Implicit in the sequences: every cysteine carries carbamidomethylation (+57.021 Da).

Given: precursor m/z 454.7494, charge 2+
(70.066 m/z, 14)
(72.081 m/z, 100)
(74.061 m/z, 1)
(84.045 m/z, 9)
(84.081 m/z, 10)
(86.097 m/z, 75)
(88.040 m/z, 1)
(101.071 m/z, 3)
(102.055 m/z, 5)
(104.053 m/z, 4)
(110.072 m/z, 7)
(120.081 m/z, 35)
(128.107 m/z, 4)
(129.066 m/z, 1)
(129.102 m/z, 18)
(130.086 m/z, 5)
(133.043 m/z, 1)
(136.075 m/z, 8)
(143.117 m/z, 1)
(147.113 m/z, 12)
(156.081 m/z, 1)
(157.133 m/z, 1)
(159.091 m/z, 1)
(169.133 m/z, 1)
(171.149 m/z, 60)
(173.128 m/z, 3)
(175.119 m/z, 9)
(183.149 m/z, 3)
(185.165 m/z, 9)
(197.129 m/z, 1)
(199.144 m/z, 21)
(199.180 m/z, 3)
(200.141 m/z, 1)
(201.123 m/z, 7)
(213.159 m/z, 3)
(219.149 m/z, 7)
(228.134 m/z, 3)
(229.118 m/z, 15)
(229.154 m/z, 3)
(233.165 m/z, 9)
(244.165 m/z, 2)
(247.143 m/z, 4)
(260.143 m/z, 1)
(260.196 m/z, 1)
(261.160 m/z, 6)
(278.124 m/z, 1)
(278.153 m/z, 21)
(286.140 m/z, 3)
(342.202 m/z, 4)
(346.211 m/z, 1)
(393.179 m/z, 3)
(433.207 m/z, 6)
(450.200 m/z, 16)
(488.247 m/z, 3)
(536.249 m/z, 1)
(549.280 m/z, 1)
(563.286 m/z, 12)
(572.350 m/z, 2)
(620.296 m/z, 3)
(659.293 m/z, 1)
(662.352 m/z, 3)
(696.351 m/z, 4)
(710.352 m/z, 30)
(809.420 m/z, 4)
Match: VVFLGN[Deamidated]MK
Match confidence: 99%
Mods: deamidation on N6
Theoretical neutral mass: 907.4837 Da
Bond coverage: 7 of 7
Species: Mus musculus
Precursor neutral mass: 907.484 Da
Stretches of unproven order: none
Annotation: y1 at 147.113, y2 at 278.153, y3 at 393.179, y4 at 450.200, y5 at 563.286, y6 at 710.352, y7 at 809.420, b2 at 199.144, b3 at 346.211, y1-H2O at 129.102, y1-NH3 at 130.086, y2-H2O at 260.143, a2 at 171.149, int(VF-CO) at 219.149, int(FL-CO) at 233.165, int(VF) at 247.143, int(FL) at 261.160, int(LGN[Deamidated]) at 286.140, int(FLGN[Deamidated]) at 433.207, imm V at 72.081, imm K-NH3 at 84.081, imm L/I at 86.097, imm M at 104.053, imm F at 120.081

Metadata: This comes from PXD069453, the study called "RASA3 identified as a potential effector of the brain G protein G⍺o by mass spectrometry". Sample species: Mus musculus. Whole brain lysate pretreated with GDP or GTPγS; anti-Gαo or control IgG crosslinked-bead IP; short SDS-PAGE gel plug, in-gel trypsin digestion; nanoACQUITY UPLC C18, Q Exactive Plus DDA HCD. Recorded for this sample: material: whole brain lysate immunoprecipitate; treatment: control IgG IP; extract: gel plug in-gel tryptic digest. The sample was digested using trypsin. The mass spectrometer was Q Exactive Plus.